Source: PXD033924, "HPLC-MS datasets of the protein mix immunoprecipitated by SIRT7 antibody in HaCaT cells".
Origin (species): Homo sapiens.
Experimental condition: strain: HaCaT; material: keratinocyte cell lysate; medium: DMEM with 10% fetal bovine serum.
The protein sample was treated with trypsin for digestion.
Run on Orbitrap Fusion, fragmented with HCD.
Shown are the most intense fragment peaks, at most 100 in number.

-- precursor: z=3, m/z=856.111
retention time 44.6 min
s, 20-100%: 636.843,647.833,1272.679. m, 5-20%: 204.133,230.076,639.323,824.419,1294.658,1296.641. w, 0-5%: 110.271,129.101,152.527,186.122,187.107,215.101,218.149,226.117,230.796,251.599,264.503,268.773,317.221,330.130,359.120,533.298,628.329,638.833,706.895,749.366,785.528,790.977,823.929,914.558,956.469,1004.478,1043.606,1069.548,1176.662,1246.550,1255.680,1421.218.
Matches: {"MAPYGPLAASSLLSQQYAASLGLEK": "60%", "another sequence or form": "40%"}
Peak annotations: y12 1294.66; y12^2+ 647.83; b13 1272.68; y1-H2O 129.10; y12-H2O^2+ 638.83; y12-NH3^2+ 639.32